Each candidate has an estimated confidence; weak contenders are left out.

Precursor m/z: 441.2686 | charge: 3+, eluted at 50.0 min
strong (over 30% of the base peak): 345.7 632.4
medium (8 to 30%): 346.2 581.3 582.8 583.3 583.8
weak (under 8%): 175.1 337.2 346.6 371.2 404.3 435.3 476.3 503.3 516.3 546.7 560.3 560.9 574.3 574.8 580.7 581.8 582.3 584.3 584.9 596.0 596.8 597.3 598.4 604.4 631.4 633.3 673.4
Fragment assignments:
175.1  y1
371.2  y3
345.7  y5^2
404.3  b1
503.3  b2
632.4  b3
574.3  b7^2
633.3  b3 13C
Putative peptide: (+304.21)-VVEYRPVR
Estimated probability: 99%
Runners-up: none
PTMs: a TMTpro tag on the N-terminus
Elemental formula: C54[13C]7H101N15[15N]2O15
Theoretical neutral mass: 1320.7839 Da
Mass error: +0.1 ppm
Measured neutral mass: 1320.784 Da
Order taken from the database: Y4-R5, P6-V7

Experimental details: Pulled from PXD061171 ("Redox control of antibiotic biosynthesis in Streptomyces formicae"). organism=Streptomyces formicae. The sample: material: whole-cell biomass; medium: SFM agar; time: 5 days growth. Protease used: trypsin. Run on Orbitrap Eclipse, fragmented with CID. Fragment masses are of low resolution, good to about 0.5 m/z.